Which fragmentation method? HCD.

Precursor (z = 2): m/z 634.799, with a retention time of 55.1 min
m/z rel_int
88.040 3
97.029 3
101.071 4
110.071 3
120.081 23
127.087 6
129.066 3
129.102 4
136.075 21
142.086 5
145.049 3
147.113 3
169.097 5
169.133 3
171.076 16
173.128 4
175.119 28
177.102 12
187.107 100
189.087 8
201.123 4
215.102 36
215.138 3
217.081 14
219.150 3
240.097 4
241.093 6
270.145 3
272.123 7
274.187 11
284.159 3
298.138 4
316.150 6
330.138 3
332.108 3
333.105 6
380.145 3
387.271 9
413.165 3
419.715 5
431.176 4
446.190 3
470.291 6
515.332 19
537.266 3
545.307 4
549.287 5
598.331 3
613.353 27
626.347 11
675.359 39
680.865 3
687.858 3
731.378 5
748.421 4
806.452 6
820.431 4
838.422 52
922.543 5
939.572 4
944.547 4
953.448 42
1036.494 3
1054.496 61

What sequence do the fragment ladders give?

The precursor's neutral mass is 1267.583 Da, given m/z 634.799 and charge 2+.

We read the y series from the C-terminus, starting from water plus a proton (19.018):
y1 175.119: +156.101 = R
y2 274.187: +99.068 = V
y3 387.271: +113.084 = L/I
y4 515.332: +128.061 = Q
y5 675.359: +160.027 = C(+57.02)
y6 838.422: +163.063 = Y
y7 953.448: +115.026 = D
y8 1054.496: +101.048 = T
From the last y ion to the whole peptide (MH+): 214.09 = tentatively D + V, order unknown

The b ions, taken from the N-terminus, build up from a proton (1.007):
b2 215.102: +214.095 = tentatively D + V, order unknown
b3 316.150: +101.048 = T
b4 431.176: +115.026 = D

From these steps alone: [214.095]TDYC[Carbamidomethyl]QLVR. Leu and Ile weigh the same, so both are written L.

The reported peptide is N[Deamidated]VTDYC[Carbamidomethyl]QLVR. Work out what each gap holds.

Gap 214.095 -> N[Deamidated]V (214.095)
The whole peptide comes to 1267.587 Da, against 1267.583 measured.

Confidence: 99%
Fragment matches: a2 at 187.107 | y8 at 1054.496 | y6 at 838.422 | y7 at 953.448 | y5 at 675.359 | b2 at 215.102 | y1 at 175.119 | imm. Y at 136.075 | y4 at 515.332 | internal TD at 217.081 | y2 at 274.187 | y3 at 387.271 | internal TD-CO at 189.087 | b3 at 316.150 | y6^2+ at 419.715 | imm. Q at 101.071 | b4 at 431.176 | internal VT at 201.123 | b3-H2O at 298.138 | internal VT-CO at 173.128 | a1 at 88.040 | b4-H2O at 413.165 | y8-H2O at 1036.494 | internal TDY at 380.145